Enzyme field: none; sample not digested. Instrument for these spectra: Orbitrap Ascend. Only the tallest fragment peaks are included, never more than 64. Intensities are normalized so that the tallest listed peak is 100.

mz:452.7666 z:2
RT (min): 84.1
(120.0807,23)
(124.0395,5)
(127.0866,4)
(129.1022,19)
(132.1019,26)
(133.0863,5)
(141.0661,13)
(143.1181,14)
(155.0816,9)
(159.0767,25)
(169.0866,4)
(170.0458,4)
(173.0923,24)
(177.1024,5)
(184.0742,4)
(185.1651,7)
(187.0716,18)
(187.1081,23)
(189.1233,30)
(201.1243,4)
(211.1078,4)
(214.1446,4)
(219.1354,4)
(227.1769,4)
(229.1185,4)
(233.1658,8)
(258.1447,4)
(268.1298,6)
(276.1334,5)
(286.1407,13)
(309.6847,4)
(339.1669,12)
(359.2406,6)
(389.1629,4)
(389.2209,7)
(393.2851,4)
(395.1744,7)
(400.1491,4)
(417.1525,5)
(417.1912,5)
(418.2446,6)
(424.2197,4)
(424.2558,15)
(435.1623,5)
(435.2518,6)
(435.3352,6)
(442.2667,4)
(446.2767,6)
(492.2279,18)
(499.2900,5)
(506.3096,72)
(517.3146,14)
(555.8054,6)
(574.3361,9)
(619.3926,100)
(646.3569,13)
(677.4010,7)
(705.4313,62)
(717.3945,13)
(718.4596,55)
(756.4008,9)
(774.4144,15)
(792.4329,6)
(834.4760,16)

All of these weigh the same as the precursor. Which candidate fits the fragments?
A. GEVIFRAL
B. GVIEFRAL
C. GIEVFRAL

Answer: A, GEVIFRAL.

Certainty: firm, 99%
Interpreted peaks:
ion	m/z
imm. F	120.0807
y1	132.1019
a2	159.0767
b2	187.0716
internal-EV-28	201.1243
internal-EV-18	211.1078
internal-EV	229.1185
a3	258.1447
b3-18	268.1298
b3	286.1407
y3	359.2406
y7^2+	424.2558
y4	506.3096
y5	619.3926
y6	718.4596
b7-17	756.4008
Probable co-eluting peptide: AEKLGFAGL, 2+, precursor 453.26. Ions: y2 189.1233, b4 442.2667, b5 499.2900, b6 646.3569, y7 705.4313, b7 717.3945, b8 774.4144, y8 834.4760